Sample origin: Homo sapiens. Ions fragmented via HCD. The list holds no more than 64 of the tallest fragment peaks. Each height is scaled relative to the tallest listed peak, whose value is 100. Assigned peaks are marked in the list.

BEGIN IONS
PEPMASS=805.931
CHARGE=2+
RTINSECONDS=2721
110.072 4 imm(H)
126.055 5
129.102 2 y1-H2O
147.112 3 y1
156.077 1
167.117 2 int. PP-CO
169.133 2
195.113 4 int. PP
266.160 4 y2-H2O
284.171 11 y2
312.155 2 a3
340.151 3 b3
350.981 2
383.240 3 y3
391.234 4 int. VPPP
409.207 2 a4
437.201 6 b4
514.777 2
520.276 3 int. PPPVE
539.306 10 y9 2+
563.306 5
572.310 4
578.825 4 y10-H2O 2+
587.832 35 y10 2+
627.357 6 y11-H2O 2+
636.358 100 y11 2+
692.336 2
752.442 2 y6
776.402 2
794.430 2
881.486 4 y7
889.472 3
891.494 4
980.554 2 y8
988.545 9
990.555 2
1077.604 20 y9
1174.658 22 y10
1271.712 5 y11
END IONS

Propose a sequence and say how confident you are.
1. (pyro)-QEVPPPVEQQLVHK (firm)

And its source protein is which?
Chondroitin sulfate N-acetylgalactosaminyltransferase 2 (CSGALNACT2, Q8N6G5), residues 408 to 421.